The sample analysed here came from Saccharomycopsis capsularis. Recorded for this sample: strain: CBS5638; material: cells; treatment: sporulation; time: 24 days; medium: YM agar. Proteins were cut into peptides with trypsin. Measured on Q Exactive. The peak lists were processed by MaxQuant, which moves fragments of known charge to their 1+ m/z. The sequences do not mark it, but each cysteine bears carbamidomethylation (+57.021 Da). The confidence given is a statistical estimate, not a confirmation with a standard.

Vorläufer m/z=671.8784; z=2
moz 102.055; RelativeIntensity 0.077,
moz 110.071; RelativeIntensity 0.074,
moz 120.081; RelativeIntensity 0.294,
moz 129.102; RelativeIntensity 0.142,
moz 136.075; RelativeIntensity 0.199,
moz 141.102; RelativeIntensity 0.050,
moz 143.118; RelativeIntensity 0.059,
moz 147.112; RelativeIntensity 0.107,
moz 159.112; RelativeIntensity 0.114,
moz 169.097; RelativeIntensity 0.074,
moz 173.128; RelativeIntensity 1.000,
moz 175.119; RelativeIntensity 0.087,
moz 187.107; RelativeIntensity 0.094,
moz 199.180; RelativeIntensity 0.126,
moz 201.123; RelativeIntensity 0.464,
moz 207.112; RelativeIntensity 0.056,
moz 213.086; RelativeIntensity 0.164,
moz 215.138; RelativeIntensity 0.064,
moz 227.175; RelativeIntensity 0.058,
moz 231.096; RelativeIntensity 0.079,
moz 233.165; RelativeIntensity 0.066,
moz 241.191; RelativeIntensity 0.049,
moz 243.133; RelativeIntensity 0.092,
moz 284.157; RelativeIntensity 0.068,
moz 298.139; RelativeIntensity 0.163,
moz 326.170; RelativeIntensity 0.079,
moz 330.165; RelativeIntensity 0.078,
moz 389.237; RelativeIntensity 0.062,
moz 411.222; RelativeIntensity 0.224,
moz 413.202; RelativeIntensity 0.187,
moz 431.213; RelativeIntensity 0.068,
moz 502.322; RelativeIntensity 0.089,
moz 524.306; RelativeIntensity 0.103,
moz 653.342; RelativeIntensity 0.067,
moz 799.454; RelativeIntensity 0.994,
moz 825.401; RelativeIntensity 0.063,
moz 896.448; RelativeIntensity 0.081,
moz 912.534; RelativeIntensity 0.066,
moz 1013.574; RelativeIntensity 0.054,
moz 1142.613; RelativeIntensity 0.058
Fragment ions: y1 +K 147.112 | y7 912.534 | y8 +T 1013.574 | b2 +TI 215.138 | b3 +D 330.165 | b4 +T 431.213 | b7 +RVL 799.454 | y1-H2O 129.102 | b4-H2O 413.202
Sequence: TIDTRVLNWPK (fairly confident, 95%)
PTMs: none
Precursor mass error: +1.3 ppm
Bonds covered: 5 of 10
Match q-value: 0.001
From protein: Fimbrin (DASC09_036160, A0AAV5QNU2)
Location: 188-198
Cleavage: one end was not made by the enzyme
Residues whose order the peaks leave open: T1-I2, R5-L7, N8-P10